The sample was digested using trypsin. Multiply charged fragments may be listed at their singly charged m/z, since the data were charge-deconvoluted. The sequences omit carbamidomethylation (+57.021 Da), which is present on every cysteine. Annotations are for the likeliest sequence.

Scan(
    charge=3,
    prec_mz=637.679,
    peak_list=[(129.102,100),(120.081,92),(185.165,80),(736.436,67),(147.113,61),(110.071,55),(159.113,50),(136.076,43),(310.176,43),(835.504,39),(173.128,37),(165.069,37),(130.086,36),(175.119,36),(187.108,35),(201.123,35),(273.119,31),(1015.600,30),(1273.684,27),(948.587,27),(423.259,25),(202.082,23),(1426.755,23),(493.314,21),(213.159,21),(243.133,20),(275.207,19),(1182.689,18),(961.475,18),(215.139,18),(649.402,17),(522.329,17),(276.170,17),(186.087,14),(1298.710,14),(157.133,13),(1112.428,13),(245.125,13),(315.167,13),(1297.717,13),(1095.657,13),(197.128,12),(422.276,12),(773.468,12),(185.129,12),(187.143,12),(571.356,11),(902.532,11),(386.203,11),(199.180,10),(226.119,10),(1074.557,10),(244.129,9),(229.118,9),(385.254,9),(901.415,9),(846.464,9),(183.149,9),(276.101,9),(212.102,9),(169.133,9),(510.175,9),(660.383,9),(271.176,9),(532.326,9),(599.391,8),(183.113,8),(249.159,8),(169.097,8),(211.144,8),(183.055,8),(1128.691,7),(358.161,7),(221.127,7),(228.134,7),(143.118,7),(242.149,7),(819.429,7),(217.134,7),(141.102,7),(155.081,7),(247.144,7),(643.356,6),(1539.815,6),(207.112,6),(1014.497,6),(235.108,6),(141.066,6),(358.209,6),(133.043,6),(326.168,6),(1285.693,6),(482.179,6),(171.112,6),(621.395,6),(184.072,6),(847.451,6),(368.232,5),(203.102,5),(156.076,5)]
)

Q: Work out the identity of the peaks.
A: F immonium 120.081, y1-18 129.102, y1-17 130.086, y1 147.113, a2 159.113, b2-18 169.097, internal SGG-18 184.072, internal GGA 186.087, b2 187.108, internal SGG 202.082, b3-18 226.119, internal GVA 228.134, internal GAL 242.149, b3 244.129, internal SGGA 273.119, y2 275.207, internal SGVA 315.167, internal LED 358.161, y3 422.276, y4 493.314, y6 649.402, y7 736.436, y8 835.504, y9 948.587, y10 1095.657, y11 1182.689, y12 1297.717, y12 iso1 1298.710, y13 1426.755

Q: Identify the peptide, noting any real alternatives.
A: VSGGALEDSFLVSGVAFKK
How sure: high, 99%

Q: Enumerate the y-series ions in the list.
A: y1, y2, y3, y4, y6, y7, y8, y9, y10, y11, y12 and y13.